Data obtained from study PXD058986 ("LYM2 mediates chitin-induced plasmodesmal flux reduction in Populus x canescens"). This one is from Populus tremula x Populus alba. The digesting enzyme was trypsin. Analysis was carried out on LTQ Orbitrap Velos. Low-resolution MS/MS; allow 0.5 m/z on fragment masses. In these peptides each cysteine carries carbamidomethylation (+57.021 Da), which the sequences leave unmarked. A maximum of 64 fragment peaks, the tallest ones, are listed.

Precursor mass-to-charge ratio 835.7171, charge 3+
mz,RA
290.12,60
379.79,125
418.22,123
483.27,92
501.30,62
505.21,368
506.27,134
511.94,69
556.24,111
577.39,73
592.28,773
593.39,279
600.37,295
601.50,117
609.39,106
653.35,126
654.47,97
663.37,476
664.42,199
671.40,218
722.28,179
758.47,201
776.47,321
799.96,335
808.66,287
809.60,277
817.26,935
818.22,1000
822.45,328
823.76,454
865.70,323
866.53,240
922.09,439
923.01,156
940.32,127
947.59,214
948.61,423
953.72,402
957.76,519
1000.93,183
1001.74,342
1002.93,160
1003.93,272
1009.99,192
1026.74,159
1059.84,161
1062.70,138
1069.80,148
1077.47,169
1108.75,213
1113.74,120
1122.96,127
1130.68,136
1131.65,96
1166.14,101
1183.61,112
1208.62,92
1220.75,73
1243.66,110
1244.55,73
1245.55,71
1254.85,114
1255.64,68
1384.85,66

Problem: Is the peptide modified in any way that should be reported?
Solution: None.

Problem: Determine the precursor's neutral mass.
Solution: Take the m/z, subtract 1.00728, multiply what remains by 3, and you get 2504.129 Da.

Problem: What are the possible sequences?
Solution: DQGSLVAFEDGTSTSYALASSQDR (confidence 99%)

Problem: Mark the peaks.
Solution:
ion	m/z
y5	592.28
b19(2+)	957.76
y6	663.37
b18(2+)	922.09
b19-H2O(2+)	948.61
y18(2+)	953.72
y4	505.21
b17(2+)	865.70
y7	776.47
b6	600.37
y5 isotope	593.39
b7	671.40
b9	947.59
b22(2+)	1108.75
y7-H2O	758.47
y6 isotope	664.42
b20(2+)	1000.93
y14(2+)	722.28
y20(2+)	1059.84
y4 isotope	506.27
b7-H2O	653.35
y3	418.22
b6 isotope	601.50
b23(2+)	1166.14
b5-H2O	483.27
b12	1220.75
b5	501.30
y2	290.12

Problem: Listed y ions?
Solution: y2, y3, y4, y5, y6, y7, y14, y18 and y20.

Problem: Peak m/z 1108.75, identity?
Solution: The signal at m/z 1108.75 corresponds to b22(2+), namely the first 22 residues (DQGSLVAFEDGTSTSYALASSQ), charge 2+.